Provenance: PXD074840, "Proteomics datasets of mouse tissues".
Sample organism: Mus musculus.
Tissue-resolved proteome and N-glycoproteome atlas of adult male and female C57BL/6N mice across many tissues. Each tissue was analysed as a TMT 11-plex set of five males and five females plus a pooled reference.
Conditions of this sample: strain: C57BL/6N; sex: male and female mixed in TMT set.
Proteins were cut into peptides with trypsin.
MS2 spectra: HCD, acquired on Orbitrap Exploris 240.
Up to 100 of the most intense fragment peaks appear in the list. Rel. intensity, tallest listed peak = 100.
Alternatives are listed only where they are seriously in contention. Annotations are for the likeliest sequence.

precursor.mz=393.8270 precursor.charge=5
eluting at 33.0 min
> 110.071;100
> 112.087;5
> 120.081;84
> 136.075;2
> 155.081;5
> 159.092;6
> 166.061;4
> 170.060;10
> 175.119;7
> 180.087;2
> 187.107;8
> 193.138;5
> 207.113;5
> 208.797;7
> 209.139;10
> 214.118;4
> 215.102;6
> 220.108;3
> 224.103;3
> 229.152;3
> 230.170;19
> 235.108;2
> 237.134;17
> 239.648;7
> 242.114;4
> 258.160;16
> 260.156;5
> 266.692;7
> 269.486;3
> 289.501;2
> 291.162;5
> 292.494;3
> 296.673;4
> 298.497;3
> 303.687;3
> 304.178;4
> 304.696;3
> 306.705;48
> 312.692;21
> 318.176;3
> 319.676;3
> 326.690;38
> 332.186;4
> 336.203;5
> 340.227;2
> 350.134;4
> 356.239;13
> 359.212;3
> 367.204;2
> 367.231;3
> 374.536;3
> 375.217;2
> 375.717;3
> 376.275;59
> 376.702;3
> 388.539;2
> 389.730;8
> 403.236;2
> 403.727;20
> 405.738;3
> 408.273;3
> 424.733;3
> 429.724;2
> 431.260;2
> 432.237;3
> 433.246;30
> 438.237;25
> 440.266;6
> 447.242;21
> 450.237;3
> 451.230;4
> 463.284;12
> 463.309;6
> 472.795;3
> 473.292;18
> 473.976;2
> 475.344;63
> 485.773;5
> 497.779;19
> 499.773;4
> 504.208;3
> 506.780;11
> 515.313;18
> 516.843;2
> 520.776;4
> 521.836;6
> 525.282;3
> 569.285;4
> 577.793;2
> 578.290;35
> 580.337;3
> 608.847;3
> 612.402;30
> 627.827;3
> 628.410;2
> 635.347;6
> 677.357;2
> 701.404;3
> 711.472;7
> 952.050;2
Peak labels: 376.275 is y1, 475.344 is y2, 612.402 is y3, 306.705 is y3^2, 711.472 is y4, 356.239 is y4^2, 463.284 is y6^2, 580.337 is y8^2, 608.847 is y9^2, 359.212 is b1, 515.313 is b2, 258.160 is b2^2, 326.690 is b3^2, 375.217 is b4^2, 403.727 is b5^2, 269.486 is b5^3, 447.242 is b6^2, 298.497 is b6^3, 520.776 is b7^2, 578.290 is b8^2, 627.827 is b9^2, 677.357 is b10^2, 635.347 is b3-NH3, 318.176 is b3-NH3^2, 438.237 is b6-H2O^2, 569.285 is b8-H2O^2, 155.081 is PG internal, 187.107 is DV-CO internal, 207.113 is SF-CO internal, 209.139 is VH-CO internal, 215.102 is DV internal, 224.103 is PGS-H2O internal, 235.108 is SF internal, 237.134 is VH internal, 242.114 is PGS internal, 336.203 is VVH internal, 350.134 is SFD internal, 451.230 is DVVH internal, 504.208 is PGSFD internal, 110.071 is immonium H, 112.087 is immonium R-NH3, 120.081 is immonium F, 230.170 is tag ion
Peptide: [TMT6plex]-ERHPGSFDVVHVK[TMT6plex]
Conf.: 0.99
Other candidates: none found
Elemental formula: C83[13C]8H143N23[15N]2O23
Theoretical neutral mass: 1964.0998 Da
Error: -0.6 ppm
Matched intensity: 71%
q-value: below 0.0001
Observed mass: 1964.099 Da